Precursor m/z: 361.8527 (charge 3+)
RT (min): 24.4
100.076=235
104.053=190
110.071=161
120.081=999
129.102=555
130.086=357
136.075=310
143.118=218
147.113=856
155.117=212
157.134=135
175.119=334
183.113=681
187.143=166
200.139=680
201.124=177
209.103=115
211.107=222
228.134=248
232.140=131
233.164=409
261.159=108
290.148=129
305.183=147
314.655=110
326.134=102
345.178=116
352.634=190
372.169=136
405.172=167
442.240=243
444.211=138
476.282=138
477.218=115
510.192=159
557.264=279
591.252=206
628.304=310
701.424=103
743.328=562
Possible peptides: {"LNLDADHASK": 0.99}
Mods: none
Formula: C45H74N14O17
Theoretical neutral mass: 1082.5356 Da
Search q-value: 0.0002
Order taken from the database: L1-N2, A8-S9
Fragment ions: y1 = 147.11, y3 = 305.18, y4 = 442.24, y5 = 557.26, y6 = 628.30, y6++ = 314.66, y7 = 743.33, y7++ = 372.17, b2 = 228.13, y1-H2O = 129.10, y1-NH3 = 130.09, y9-NH3++ = 477.22, b2-NH3 = 211.11, a2 = 200.14, HA internal = 209.10, imm(H) = 110.07

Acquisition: Material from Marchantia polymorpha was analysed. Conditions of this sample: run type: fraction series; material: thallus with rhizoids; pooled conditions: Tak-1, Tak-2, Mpfer-1, Mpmri-1; extract: strong cation exchange fractionation; fraction: SCX fraction 6. Peptides were generated by digestion with trypsin. Spectra were recorded on Q Exactive Plus using HCD fragmentation.